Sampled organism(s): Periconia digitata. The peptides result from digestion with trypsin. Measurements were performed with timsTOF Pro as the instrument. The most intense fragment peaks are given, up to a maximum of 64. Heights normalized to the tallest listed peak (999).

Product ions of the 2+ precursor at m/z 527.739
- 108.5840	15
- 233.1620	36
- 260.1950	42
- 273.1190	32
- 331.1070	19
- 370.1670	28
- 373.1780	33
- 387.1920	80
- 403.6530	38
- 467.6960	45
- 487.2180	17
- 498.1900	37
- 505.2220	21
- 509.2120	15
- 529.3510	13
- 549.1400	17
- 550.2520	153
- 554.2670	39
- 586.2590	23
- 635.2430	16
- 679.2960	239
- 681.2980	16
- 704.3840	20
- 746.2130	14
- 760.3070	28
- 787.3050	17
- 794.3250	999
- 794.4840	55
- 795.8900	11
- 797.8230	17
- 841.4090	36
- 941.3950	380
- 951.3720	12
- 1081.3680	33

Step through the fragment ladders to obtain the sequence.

Taking the precursor at m/z 527.739 with its charge of 2+, we get a neutral mass of 1053.463 Da.

The y-ion series, read from the C-terminus, with a start of 19.018 (water plus a proton):
y ion 387.1920: +368.1742 = unidentified residues
y ion 550.2520: +163.0600 = Y
y ion 679.2960: +129.0440 = E
y ion 794.3250: +115.0290 = D
y ion 941.3950: +147.0700 = F
Interval from the last y ion to the full peptide (MH+): 113.08 = L/I

Partial sequence: LFDEY<gap 368.1742>. Mass does not tell L from I, so L stands for either.

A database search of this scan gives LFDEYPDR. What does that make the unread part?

368.1742: PDR, 368.181 by calculation
Peptide mass: 1053.477 Da (calculated).

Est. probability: 99%
Peak labels:
233.1620  a2
273.1190  y2-NH3
370.1670  y3-NH3
387.1920  y3
487.2180  b4-H2O
505.2220  b4
550.2520  y4
679.2960  y5
794.3250  y6
941.3950  y7